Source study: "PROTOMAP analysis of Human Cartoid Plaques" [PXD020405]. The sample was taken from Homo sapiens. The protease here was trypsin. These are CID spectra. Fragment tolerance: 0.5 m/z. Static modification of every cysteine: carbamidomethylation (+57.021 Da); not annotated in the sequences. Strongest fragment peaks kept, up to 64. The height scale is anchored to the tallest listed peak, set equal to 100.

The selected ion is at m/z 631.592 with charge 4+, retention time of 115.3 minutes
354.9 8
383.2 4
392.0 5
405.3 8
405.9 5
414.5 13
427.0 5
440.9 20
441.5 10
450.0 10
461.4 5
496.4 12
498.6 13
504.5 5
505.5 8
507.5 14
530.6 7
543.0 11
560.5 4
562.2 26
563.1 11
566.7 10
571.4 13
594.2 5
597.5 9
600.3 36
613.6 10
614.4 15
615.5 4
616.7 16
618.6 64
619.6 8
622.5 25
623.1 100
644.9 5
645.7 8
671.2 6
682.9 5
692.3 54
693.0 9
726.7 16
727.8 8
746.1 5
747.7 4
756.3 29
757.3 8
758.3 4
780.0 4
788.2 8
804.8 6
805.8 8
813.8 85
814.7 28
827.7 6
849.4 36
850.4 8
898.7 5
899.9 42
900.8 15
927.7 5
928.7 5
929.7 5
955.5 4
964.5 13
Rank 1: RPELTETADQFILYLGSKN[Deamidated]AKK
Estimated probability: 85%
Monoisotopic mass: 2522.3381 Da; From protein: Laminin subunit alpha-4 (LAMA4, Q16363); Protein positions: 871-892
Annotated peaks:
383.2 b3
414.5 b7^2+
450.0 b8^2+
461.4 y4
505.5 y9^2+
507.5 b9^2+
543.0 y14^3+
571.4 b10^2+ or y5-H2O
597.5 b5
600.3 y16^3+
618.6 y11^2+
644.9 b11^2+
692.3 y12^2+
756.3 y13^2+
813.8 y14^2+
849.4 y15^2+
898.7 b8
899.9 y16^2+
964.5 y17^2+